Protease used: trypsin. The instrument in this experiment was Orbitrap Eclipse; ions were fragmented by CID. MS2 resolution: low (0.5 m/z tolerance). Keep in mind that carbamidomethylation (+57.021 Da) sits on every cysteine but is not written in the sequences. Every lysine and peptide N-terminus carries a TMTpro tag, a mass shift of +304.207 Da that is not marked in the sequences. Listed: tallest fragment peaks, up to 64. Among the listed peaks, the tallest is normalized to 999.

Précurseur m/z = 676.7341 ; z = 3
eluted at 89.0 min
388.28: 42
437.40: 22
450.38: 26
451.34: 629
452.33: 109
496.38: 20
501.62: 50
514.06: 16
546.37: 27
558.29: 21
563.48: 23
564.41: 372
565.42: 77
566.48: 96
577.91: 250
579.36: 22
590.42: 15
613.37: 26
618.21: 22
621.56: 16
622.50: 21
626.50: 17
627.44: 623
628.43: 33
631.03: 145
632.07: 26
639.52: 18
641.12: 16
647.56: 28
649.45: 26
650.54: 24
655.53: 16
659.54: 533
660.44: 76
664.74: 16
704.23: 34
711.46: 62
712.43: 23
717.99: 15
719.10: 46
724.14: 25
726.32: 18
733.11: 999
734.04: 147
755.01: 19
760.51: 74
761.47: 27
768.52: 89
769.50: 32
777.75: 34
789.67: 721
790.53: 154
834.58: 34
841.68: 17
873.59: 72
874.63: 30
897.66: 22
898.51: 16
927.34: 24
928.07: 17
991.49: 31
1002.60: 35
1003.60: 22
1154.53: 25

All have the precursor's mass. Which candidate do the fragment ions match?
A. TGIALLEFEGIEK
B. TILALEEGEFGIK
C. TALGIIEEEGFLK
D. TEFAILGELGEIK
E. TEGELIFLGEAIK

C, i.e. TALGIIEEEGFLK.

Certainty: 0.99
Labelled peaks:
451.34,y1
564.41,y2
711.46,y3
768.52,y4
897.66,y5
590.42,b3
647.56,b4
760.51,b5
873.59,b6
437.40,b6 2+
1002.60,b7
566.48,b8 2+
631.03,b9 2+
659.54,b10 2+
733.11,b11 2+
789.67,b12 2+
546.37,y2-H2O
452.33,y1 isotope
565.42,y2 isotope
712.43,y3 isotope
761.47,b5 isotope
769.50,y4 isotope
874.63,b6 isotope
898.51,y5 isotope
1003.60,b7 isotope